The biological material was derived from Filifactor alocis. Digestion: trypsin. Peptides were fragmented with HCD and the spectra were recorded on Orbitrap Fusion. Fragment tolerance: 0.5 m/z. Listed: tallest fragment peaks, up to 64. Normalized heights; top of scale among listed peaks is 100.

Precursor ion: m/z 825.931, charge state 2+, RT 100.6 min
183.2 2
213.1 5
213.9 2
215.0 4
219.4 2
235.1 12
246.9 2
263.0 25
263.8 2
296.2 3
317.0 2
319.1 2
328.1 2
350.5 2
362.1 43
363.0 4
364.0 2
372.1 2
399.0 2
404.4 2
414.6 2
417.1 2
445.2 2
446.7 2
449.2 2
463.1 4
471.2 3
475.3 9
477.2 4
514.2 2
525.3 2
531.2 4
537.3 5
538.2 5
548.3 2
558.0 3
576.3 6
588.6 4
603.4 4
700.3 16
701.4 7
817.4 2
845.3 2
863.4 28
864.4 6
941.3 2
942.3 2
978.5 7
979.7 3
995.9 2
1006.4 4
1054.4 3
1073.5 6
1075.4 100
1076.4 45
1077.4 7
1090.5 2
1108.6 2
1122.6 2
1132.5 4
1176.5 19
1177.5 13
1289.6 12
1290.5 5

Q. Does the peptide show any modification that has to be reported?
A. None to report.

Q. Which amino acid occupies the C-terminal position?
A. Arginine (R).

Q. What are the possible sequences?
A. DFVLTPDYPPFIAR 99%

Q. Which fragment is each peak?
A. 1075.4 y(9); 1076.4 y(9) iso1; 362.1 b(3); 863.4 y(7); 263.0 b(2); 1176.5 y(10); 700.3 y(6); 1177.5 y(10) iso1; 1289.6 y(11); 235.1 a(2); 475.3 b(4); 978.5 y(8); 701.4 y(6) iso1; 864.4 y(7) iso1; 576.3 b(5); 538.2 y(9)²⁺; 1290.5 y(11) iso1; 603.4 y(5); 363.0 b(3) iso1; 979.7 y(8) iso1; 548.3 a(5)

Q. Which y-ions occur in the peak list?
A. y5, y6, y7, y8, y9, y10 and y11.